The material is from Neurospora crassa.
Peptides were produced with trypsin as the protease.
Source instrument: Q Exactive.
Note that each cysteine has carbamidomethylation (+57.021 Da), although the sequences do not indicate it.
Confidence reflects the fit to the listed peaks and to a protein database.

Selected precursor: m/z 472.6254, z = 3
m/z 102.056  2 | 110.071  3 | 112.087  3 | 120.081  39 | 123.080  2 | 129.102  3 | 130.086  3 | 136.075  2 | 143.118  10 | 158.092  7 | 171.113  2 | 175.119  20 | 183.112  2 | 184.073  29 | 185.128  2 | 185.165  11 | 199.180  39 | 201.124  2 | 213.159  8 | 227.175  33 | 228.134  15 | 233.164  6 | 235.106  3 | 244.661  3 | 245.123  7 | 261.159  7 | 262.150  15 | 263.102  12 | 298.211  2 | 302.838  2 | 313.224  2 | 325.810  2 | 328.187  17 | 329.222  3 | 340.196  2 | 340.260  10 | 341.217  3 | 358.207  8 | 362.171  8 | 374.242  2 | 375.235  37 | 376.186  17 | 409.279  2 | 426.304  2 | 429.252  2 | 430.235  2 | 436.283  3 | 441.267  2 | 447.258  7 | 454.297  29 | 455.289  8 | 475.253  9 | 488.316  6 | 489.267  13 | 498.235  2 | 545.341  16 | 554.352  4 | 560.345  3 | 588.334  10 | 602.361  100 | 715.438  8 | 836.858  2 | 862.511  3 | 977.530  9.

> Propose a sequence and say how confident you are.
LIIVDFIGGILSR
Estimated probability: 99%

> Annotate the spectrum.
112.087 imm(R-NH3) | 120.081 imm(F) | 143.118 internal-IG-CO | 158.092 y1-NH3 | 171.113 internal-IG | 175.119 y1 | 183.112 internal-LS-H2O | 185.165 internal-IV-CO | 199.180 a2 | 201.124 internal-LS | 213.159 internal-IV | 227.175 b2 | 228.134 internal-IGG | 233.164 internal-FI-CO | 235.106 internal-DF-CO | 244.661 y4²⁺ | 245.123 y2-NH3 | 261.159 internal-FI | 262.150 y2 | 263.102 internal-DF | 328.187 internal-IVD | 340.260 b3 | 341.217 internal-IGGI | 358.207 y3-NH3 | 362.171 internal-VDF | 375.235 y3 | 376.186 internal-DFI | 441.267 internal-IIVD | 475.253 internal-IVDF | 488.316 y4 | 489.267 y9²⁺ | 545.341 y5 | 554.352 b5 | 602.361 y6 | 715.438 y7 | 862.511 y8 | 977.530 y9

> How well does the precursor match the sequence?
Error in ppm: -0.3 (calculated m/z 472.6255).

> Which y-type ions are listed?
y1, y2, y3, y4, y5, y6, y7, y8 and y9.